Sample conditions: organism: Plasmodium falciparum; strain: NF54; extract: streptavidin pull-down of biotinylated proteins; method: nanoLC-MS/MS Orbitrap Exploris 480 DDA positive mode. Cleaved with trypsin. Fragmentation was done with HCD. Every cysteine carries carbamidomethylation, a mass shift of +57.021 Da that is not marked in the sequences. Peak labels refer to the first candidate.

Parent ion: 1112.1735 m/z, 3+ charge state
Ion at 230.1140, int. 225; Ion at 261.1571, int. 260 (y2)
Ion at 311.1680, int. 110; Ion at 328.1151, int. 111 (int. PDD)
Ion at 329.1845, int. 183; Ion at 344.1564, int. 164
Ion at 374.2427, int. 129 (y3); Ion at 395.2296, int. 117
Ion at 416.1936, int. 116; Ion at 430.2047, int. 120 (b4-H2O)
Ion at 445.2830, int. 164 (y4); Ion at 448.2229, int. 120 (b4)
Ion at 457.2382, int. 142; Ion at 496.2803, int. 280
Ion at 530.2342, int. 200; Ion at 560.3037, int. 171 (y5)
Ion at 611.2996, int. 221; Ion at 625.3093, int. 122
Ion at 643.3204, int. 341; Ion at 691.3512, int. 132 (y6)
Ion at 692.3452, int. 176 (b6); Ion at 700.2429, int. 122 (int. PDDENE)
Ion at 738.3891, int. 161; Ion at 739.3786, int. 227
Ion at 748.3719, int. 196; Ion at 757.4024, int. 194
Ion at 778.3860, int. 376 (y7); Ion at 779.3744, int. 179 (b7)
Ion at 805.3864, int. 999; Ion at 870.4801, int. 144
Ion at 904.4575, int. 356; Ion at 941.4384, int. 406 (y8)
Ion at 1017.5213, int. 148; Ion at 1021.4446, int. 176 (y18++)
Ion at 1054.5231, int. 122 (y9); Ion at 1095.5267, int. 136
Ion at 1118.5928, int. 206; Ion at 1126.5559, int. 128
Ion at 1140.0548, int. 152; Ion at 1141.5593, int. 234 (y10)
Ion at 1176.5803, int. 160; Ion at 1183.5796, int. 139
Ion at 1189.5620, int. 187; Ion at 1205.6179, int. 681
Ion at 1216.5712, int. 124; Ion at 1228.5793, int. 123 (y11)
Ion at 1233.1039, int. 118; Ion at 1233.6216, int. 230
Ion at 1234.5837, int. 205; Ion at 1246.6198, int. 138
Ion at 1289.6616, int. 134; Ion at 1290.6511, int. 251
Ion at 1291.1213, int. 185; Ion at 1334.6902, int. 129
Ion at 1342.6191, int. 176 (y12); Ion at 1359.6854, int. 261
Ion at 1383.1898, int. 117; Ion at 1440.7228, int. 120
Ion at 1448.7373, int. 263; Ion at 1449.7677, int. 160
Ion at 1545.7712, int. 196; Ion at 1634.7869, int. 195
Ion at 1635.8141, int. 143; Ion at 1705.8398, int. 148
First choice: NIYGLMSTWINPDDENENSSLYSMDALNK [99%]
Modified residues: none
Molecular formula: C143H216N36O52S2
Explained intensity: 26%
Bond coverage: 15 of 28
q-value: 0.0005
Observed mass: 3333.499 Da
Order not fixed by the main ion series: N1-G4, L5-M6, T8-N11, P12-E17, N28-K29